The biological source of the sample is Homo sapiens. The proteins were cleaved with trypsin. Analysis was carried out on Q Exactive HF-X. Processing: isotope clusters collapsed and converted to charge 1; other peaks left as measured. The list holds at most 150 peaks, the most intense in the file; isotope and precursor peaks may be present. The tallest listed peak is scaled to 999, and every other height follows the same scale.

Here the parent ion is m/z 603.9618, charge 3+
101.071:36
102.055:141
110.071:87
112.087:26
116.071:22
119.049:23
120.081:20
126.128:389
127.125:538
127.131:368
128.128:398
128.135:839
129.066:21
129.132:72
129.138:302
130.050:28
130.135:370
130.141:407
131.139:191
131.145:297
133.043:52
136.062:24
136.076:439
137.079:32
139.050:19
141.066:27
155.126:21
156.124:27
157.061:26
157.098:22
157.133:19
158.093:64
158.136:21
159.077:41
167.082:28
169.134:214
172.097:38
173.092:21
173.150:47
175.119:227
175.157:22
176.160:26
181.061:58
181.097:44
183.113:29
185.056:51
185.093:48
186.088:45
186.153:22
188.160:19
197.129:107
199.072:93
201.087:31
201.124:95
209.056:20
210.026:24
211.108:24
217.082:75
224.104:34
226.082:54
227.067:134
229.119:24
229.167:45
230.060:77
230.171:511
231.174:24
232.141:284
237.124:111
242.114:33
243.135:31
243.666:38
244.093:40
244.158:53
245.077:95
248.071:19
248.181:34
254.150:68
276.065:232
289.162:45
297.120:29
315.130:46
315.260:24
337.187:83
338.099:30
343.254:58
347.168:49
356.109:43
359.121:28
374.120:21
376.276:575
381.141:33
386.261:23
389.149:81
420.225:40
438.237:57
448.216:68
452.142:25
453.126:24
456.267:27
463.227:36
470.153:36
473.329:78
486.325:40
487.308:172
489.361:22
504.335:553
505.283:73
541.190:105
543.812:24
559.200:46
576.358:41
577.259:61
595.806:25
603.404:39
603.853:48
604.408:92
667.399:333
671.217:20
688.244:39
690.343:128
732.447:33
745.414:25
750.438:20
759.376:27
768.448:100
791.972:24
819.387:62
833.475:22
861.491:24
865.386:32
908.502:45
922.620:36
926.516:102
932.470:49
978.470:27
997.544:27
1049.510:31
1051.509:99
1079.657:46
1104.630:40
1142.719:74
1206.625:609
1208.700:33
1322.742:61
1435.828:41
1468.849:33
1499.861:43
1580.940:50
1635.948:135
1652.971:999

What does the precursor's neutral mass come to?
The m/z less the proton mass (1.00728), all multiplied by 3, is 1808.864 Da.

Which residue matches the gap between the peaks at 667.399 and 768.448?
Here the gap is 101.049, a match for threonine (T) with its residue mass of 101.048.

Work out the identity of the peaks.
101.071: imm(Q); 102.055: a1; 126.128: tag reporter; 127.125: tag reporter; 127.131: tag reporter; 128.128: tag reporter; 128.135: tag reporter; 129.132: tag reporter; 129.138: tag reporter; 130.135: tag reporter; 130.141: tag reporter; 131.139: tag reporter; 131.145: tag reporter; 136.076: imm(Y); 137.079: imm(Y) 13C; 217.082: a2; 227.067: b2-H2O; 230.171: intact tag; 231.174: intact tag 13C; 244.158: y2-NH3^2; 245.077: b2; 254.150: int PVG; 297.120: int ENA-H2O; 315.130: int ENA; 356.109: b3-H2O; 359.121: int DEN; 374.120: b3; 376.276: y1; 470.153: b4-H2O; 486.325: y2-H2O; 487.308: y2-NH3; 504.335: y2; 541.190: b5-H2O; 559.200: b5; 667.399: y3; 671.217: b6-NH3; 688.244: b6; 750.438: y4-H2O; 768.448: y4; 908.502: y6-H2O; 926.516: y6; 1104.630: y8-H2O

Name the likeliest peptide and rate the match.
EDENAEPVGTTYQK(tmt)
Chance of being right: 0.99
Other contenders: none in contention

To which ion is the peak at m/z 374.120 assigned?
mz=374.120; ion=b3; description=the first 3 residues (EDE), charge 1+